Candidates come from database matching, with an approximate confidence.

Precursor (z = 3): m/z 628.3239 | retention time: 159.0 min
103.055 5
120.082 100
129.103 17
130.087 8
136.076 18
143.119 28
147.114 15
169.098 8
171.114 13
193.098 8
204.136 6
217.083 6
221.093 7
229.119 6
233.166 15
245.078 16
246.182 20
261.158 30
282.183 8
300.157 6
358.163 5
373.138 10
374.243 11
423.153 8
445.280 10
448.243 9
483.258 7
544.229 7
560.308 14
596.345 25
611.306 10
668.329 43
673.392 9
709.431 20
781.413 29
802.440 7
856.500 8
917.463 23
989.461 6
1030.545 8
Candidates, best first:
1. GIDEQLADFIIGYSDVK (prob. 99%)
Chemical formula: C85H131N19O29
Explained intensity: 66%
Source protein: Mam33p (MAM33, A0A1D8PRG4)
Residues: 231-247
Species: Candida albicans
Peaks accounted for: y1 = 147.114, y2 = 246.182, y4 = 448.243, y5 = 611.306, y6 = 668.329, y7 = 781.413, b2 = 171.114, b9 = 989.461, y1-H2O = 129.103, y1-NH3 = 130.087, a2 = 143.119, internal GY-CO = 193.098, internal DE-CO = 217.083, internal GY = 221.093, internal ID = 229.119, internal DE = 245.078, internal LAD = 300.157, internal IDE = 358.163, internal DEQ = 373.138, internal FII = 374.243, internal GYSD = 423.153, immonium F = 120.082, immonium Y = 136.076

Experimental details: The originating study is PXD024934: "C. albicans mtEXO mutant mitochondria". The biological material was derived from Candida albicans. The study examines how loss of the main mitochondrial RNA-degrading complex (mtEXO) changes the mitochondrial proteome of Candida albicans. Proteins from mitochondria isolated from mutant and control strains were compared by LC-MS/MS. The sample: material: isolated mitochondria; extract: FASP trypsin digest. Proteins were subjected to digestion with trypsin. The spectra come from LTQ Orbitrap Elite, and fragmentation was by HCD.